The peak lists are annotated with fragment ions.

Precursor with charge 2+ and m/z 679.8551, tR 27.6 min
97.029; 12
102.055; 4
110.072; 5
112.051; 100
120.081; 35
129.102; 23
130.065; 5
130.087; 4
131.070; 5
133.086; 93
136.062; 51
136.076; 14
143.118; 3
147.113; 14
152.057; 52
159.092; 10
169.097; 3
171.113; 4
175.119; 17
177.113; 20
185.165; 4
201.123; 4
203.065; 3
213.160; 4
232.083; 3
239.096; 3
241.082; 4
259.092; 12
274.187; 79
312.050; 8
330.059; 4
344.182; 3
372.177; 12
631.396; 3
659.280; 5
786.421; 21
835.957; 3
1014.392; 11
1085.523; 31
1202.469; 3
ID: no confident match
Measured neutral mass: 1357.696 Da

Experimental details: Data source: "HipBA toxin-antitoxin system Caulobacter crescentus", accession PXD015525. The sample was prepared from Caulobacter vibrioides NA1000. Experimental condition: strain: NA1000; material: cells; genotype: wild type; time: exponential phase; medium: PYE; extract: SCX fraction, IMAC phosphopeptide enrichment. Enzyme: trypsin. The fragmentation method was HCD, and the measurements were made on Q Exactive.